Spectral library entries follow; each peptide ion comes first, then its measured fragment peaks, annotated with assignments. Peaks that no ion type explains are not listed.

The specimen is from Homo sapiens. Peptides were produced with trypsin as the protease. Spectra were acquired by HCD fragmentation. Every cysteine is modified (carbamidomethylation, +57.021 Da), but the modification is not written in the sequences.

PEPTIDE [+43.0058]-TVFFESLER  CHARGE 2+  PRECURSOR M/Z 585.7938
120.0807	28	imm F
145.0609	11	b1
158.0926	3	y1-NH3
173.1286	26	int(SL-CO)
175.1191	27	y1
183.1127	4	int(SL-H2O)
201.1235	13	int(SL)
215.1385	6	int(LE-CO)
216.1343	3	a2
219.1491	10	int(VF-CO)
226.1187	69	b2-H2O
243.1339	3	int(LE)
244.1291	13	b2
247.1443	4	int(VF)
249.1233	3	int(FE-CO)
267.1491	18	int(FF-CO)
277.1181	7	int(FE)
287.1349	7	y2-NH3
295.1443	8	int(FF)
304.1618	6	y2
346.1393	4	int(FES-H2O)
364.1504	5	int(FES)
391.1977	12	b3
400.2180	4	y3-NH3
417.2462	4	y3
424.1868	3	int(FFE)
486.2671	3	y4-H2O
487.2498	4	y4-NH3
504.2774	42	y4
615.3103	9	y5-H2O
633.3204	61	y5
762.3768	4	y6-H2O
763.3637	3	y6-NH3
780.3889	97	y6
909.4509	4	y7-H2O
910.4363	3	y7-NH3
927.4569	100	y7
1026.5248	16	y8
Assignment confidence: near certain

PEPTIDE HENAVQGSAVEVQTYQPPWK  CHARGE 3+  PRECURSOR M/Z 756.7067
136.0752	10	imm Y
228.1337	6	int(VQ)
368.6715	6	b7++
403.1772	9	b8-H2O++
438.6994	26	b9-H2O++
447.7071	7	b9++
497.2409	7	b10++
527.2962	100	y4
551.2541	22	b5
679.3160	8	b6
716.8395	8	b14-H2O++
818.4219	10	y6
876.3987	13	b9-H2O
894.4006	39	b9
919.4634	37	y7
993.4756	12	b10
1047.5261	22	y8
1122.5171	22	b11
1146.5858	9	y9
1221.5969	10	b12
Assignment confidence: near certain

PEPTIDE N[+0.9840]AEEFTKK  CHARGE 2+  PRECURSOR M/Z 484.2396
102.0545	13	imm E
120.0803	7	imm F
129.1019	37	y1-H2O
130.0862	14	y1-NH3
147.1125	23	y1
159.0760	100	a2
173.0918	9	int(AE-CO)
187.0710	46	b2
201.0869	6	int(AE)
230.1501	12	int(TK)
259.0917	5	int(EE)
275.2071	14	y2
298.1010	3	b3-H2O
316.1125	14	b3
376.2538	15	y3
382.2024	29	y6-H2O++
391.2066	12	y6++
426.7258	29	y7++
427.1471	3	b4-H2O
475.2318	14	parent-H2O++
505.3145	3	y4-H2O
523.3218	28	y4
634.3523	13	y5-H2O
652.3638	51	y5
763.3987	16	y6-H2O
781.4056	73	y6
852.4415	19	y7
Assignment confidence: near certain

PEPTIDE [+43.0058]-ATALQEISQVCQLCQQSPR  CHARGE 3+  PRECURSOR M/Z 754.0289
133.0433	17	imm C(cam)
173.0926	17	int(TA)
175.1192	48	y1
198.0877	53	b2-H2O
214.1557	19	int(LQ-CO)
216.0982	51	b2
240.0996	11	int(QE-H2O)
242.1505	22	int(LQ)
258.1095	24	int(QE)
269.1252	82	b3-H2O
272.1722	38	y2
287.1352	74	b3
359.2032	38	y3
371.1934	28	int(LQE)
400.2185	37	b4
487.2644	19	y4
615.3258	26	y5
657.3250	21	b6
775.3537	100	y6
888.4363	56	y7
999.4743	16	y8-NH3
1016.4930	38	y8
1159.5063	27	y9-NH3
1176.5283	75	y9
1275.6019	30	y10
1490.6694	35	y12
Assignment confidence: near certain

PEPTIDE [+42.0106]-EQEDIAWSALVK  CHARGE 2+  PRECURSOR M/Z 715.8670
129.1030	35	y1-H2O
130.0868	17	y1-NH3
144.0661	15	a1
147.1134	34	y1
159.0920	10	imm W
172.0611	47	b1
230.1146	6	int(QE-CO)
240.0985	10	int(QE-H2O)
246.1824	27	y2
258.1085	29	int(QE)
272.1614	8	int(SAL)
282.1094	7	b2-H2O
300.1204	54	b2
327.1448	5	int(AWS-H2O)
345.1564	6	int(AWS)
355.1271	17	int(QED-H2O)
359.2662	18	y3
371.2332	6	int(SALV)
373.1367	58	int(QED)
416.1951	5	int(AWSA)
429.1603	13	b3
430.3033	17	y4
458.2410	7	int(IAWS)
517.3370	53	y5
526.1793	7	b4-H2O
544.1907	51	b4
621.3337	28	y11-H2O++
657.2750	23	b5
703.4165	68	y6
728.3094	16	b6
774.4538	100	y7
887.5422	26	y8
1002.5692	40	y9
1131.6119	32	y10
1242.6356	5	y11-NH3
Assignment confidence: near certain